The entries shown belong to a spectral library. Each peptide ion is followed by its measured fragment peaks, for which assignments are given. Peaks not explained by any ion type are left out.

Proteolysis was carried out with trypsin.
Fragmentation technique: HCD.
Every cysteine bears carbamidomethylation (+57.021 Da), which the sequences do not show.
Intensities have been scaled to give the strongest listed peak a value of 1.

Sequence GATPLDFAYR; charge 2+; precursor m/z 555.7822
{120.08, 0.083} [Imm-F]  {129.07, 0.067} [b2]  {136.08, 0.041} [Imm-Y]
{155.08, 0.026} [int. AT-H2O]  {158.09, 0.022} [y1-NH3]  {171.11, 0.035} [int. TP-CO]
{173.09, 0.021} [int. AT]  {175.12, 0.092} [y1]  {181.10, 0.061} [int. TP-H2O]
{183.15, 0.213} [int. PL-CO]  {199.11, 0.022} [int. TP]  {202.12, 0.023} [a3]
{211.14, 0.073} [int. PL]  {230.11, 0.134} [b3]  {294.18, 0.050} [int. TPL-H2O]
{312.19, 0.018} [int. TPL]  {326.17, 0.077} [int. PLD]  {338.18, 0.033} [y2]
{409.22, 0.061} [y3]  {441.23, 0.602} [y7 2+]  {482.75, 0.234} [y8-H2O 2+]
{491.75, 0.103} [y8 2+]  {518.27, 0.031} [y9-H2O 2+]  {546.78, 0.054} [prec-H2O 2+]
{671.31, 0.683} [y5]  {784.40, 0.463} [y6]  {881.45, 1.000} [y7]
{982.50, 0.044} [y8]
P(correct): 99%